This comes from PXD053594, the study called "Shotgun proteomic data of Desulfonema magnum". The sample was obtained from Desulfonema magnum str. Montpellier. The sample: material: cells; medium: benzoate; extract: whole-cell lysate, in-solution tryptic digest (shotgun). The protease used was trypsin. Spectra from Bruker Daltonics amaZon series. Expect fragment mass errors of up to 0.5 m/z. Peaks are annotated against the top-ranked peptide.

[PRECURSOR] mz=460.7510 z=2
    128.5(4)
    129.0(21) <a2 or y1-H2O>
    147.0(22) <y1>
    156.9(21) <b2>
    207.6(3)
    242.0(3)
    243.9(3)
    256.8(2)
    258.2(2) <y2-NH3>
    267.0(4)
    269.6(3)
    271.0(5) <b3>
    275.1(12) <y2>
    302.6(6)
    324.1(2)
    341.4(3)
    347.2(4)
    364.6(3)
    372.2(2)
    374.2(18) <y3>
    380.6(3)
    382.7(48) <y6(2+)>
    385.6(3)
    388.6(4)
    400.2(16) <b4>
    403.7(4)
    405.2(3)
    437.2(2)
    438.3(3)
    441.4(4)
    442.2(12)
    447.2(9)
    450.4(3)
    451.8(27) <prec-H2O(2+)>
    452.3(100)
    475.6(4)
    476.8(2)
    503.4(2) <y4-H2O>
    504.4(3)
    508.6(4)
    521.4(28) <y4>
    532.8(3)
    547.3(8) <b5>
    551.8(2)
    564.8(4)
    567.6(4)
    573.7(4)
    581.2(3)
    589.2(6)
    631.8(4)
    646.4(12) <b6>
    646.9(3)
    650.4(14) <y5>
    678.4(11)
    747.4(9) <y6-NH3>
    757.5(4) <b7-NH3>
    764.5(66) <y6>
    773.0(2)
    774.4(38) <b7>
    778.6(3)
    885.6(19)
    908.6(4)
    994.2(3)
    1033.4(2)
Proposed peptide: GVNEFVQK, probability 99%
Modifications: none; Formula: C41H65N11O13; Mass error: +12.1 ppm; Bond coverage: 6 of 7; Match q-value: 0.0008; From protein: CO-methylating acetyl-CoA synthase (cdhC, A0A975BGZ4); Stretches of unproven order: G1-V2